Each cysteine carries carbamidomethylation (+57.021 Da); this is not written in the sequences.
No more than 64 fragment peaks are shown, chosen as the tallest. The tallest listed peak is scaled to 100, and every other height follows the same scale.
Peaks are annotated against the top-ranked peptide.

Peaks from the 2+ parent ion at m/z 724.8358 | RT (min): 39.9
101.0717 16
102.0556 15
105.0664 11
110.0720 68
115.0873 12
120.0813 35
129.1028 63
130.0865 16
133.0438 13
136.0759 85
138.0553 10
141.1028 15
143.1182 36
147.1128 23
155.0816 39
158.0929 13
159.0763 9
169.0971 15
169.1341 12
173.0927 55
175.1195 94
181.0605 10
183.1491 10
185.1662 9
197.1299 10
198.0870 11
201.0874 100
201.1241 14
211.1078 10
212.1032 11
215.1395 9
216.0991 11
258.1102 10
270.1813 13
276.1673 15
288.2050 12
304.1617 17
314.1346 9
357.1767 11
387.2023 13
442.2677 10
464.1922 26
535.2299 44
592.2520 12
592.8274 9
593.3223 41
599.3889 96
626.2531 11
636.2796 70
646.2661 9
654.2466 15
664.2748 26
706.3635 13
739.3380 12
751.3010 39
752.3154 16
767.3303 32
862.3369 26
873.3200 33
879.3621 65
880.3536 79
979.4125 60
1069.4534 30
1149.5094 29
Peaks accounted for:
  175.1195 y1
  304.1617 y2
  464.1922 y3
  535.2299 y4
  636.2796 y5
  751.3010 y6
  880.3536 y7
  979.4125 y8
  1149.5094 y10
  201.0874 b2
  357.1767 b4
  158.0929 y1-NH3
  862.3369 y7-H2O
  173.0927 a2
  270.1813 internal-VGL
  102.0556 Imm-E
  133.0438 Imm-C(cam)
Candidate: AEVGLVEDTACER
Assignment confidence: 99%
PTMs: only the fixed ones | Formula: C58H97N17O24S | Calculated mass: 1447.6613 Da | Order not fixed by the main ion series: A1-E2

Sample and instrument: The sample was sourced from Homo sapiens. Sample details: strain: normal human dermal fibroblasts; material: cells; treatment: interleukin-1beta + dexamethasone; extract: cytoplasmic proteins; method: shotgun proteomics, Q Exactive. The sample was digested using trypsin. The data were collected using HCD fragmentation.